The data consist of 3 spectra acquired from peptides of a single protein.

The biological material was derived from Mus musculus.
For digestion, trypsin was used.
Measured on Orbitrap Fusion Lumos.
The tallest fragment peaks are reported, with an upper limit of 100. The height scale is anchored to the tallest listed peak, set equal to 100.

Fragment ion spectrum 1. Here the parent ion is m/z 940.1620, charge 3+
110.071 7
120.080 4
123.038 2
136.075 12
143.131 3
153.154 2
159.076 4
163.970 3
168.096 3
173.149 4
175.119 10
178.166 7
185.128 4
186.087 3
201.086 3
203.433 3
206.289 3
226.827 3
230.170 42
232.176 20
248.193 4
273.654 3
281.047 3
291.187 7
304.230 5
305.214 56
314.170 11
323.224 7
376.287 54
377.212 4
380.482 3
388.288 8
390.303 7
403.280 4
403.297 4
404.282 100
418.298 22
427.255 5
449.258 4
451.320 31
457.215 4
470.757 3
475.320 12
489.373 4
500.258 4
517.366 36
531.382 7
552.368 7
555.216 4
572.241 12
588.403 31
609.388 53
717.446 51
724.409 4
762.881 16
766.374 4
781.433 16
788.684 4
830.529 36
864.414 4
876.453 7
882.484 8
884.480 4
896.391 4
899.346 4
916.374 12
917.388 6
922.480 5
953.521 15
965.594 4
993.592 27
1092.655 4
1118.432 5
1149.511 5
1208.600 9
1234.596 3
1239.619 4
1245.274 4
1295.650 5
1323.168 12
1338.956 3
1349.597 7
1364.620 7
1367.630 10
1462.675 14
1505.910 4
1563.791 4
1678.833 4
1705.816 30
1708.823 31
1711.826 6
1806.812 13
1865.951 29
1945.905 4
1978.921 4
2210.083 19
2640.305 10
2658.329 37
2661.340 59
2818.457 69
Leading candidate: (+304.21)-VLAELYVSDREGNDATGDGTK(+304.21) (confidence 99%)
Explained peaks: 451.320 y1 +K(+304.21); 552.368 y2 +T; 609.388 y3 +G; 724.409 y4 +D; 781.433 y5 +G; 882.484 y6 +T; 953.521 y7 +A; 1239.619 y10 +GND; 762.881 y12²⁺ +RE; 404.282 b1 +(+304.21)-V; 517.366 b2 +L; 588.403 b3 +A; 717.446 b4 +E; 830.529 b5 +L; 993.592 b6 +Y; 1092.655 b7 +V; 1865.951 b14; 2210.083 b18; 376.287 a1; 489.373 a2; 965.594 a6; 2818.457 parent; 159.076 int. TG; 185.128 int. LA; 201.086 int. AE; 314.170 int. LAE; 427.255 int. LAEL; 457.215 int. REGN; 136.075 immonium Y; 305.214 tag ion

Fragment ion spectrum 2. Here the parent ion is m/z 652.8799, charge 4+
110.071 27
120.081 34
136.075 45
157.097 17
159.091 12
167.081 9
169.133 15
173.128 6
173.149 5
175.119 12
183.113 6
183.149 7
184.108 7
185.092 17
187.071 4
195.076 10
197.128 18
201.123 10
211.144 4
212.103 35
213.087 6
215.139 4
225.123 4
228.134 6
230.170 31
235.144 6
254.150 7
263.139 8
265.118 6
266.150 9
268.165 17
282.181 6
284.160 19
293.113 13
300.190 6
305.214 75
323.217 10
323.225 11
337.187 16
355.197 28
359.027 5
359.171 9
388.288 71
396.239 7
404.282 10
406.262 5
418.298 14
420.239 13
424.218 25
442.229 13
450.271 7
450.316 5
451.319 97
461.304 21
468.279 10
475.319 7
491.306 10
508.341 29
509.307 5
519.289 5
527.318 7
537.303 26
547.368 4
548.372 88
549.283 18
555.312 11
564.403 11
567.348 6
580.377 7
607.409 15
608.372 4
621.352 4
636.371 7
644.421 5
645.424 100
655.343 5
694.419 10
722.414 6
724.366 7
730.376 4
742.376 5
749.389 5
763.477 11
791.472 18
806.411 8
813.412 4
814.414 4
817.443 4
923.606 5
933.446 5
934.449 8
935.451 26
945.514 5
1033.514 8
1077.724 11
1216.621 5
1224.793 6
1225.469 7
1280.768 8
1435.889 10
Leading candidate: SPVASIVYELNPNFK(+304.21)PPK(+304.21) (confidence 99%)
Explained peaks: 451.319 y1 +K(+304.21); 548.372 y2 +P; 645.424 y3 +P; 323.217 y3²⁺; 1077.724 y4 +K(+304.21); 1224.793 y5 +F; 1435.889 y7 +PN; 185.092 b2 +SP; 284.160 b3 +V; 355.197 b4 +A; 442.229 b5 +S; 555.312 b6 +I; 817.443 b8 +VY; 167.081 b2-H2O; 266.150 b3-H2O; 337.187 b4-H2O; 424.218 b5-H2O; 537.303 b6-H2O; 636.371 b7-H2O; 157.097 a2; 527.318 a6; 169.133 int. PV-CO; 173.128 int. SI-CO; 183.113 int. SI-H2O; 184.108 int. NP-CO; 197.128 int. PV; 201.123 int. SI; 212.103 int. NP; 228.134 int. LN; 235.144 int. VY-CO; 263.139 int. VY; 265.118 int. YE-CO; 268.165 int. PVA; 282.181 int. SIV-H2O; 293.113 int. YE; 300.190 int. SIV; 359.171 int. PNF; 468.279 int. PVASI; 567.348 int. PVASIV; 580.377 int. FK(+304.21); 694.419 int. NFK(+304.21); 791.472 int. PNFK(+304.21); 120.081 immonium F; 136.075 immonium Y; 305.214 tag ion

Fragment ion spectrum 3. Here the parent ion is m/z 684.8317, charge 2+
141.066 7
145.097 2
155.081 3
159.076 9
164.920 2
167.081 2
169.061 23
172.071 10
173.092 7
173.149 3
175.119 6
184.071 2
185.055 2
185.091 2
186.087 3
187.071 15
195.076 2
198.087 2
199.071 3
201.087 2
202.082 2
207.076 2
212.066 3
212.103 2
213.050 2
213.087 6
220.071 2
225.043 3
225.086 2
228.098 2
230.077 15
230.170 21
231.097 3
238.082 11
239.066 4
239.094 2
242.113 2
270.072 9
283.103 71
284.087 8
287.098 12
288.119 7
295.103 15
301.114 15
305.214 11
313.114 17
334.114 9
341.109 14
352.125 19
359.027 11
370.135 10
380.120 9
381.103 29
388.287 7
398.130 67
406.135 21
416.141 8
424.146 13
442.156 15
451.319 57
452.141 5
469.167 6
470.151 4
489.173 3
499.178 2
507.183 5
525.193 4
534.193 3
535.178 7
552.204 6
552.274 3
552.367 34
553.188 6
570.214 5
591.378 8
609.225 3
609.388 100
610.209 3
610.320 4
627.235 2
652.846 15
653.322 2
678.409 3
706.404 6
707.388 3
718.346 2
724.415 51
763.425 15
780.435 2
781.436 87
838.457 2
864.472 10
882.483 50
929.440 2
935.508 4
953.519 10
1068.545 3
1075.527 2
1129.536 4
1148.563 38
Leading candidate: EGNDATGDGTK(+304.21) (confidence 99%)
Explained peaks: 451.319 y1 +K(+304.21); 552.367 y2 +T; 609.388 y3 +G; 724.415 y4 +D; 781.436 y5 +G; 882.483 y6 +T; 953.519 y7 +A; 1068.545 y8 +D; 187.071 b2 +EG; 301.114 b3 +N; 416.141 b4 +D; 591.378 y3-H2O; 706.404 y4-H2O; 707.388 y4-NH3; 763.425 y5-H2O; 864.472 y6-H2O; 935.508 y7-H2O; 169.061 b2-H2O; 283.103 b3-H2O; 284.087 b3-NH3; 398.130 b4-H2O; 469.167 b5-H2O; 470.151 b5-NH3; 570.214 b6-H2O; 627.235 b7-H2O; 159.076 a2; 145.097 int. AT-CO; 155.081 int. AT-H2O; 172.071 int. GN; 173.092 int. AT; 202.082 int. ND-CO; 230.077 int. ND; 287.098 int. GND; 288.119 int. DAT; 305.214 tag ion

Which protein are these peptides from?
Asparagine--tRNA ligase, cytoplasmic (Nars1, Q8BP47).

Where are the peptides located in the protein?
VLAELYVSDREGNDATGDGTK (13-33), EGNDATGDGTK (23-33), SPVASIVYELNPNFKPPK (379-396).

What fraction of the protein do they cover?
39 of 559 residues (7%).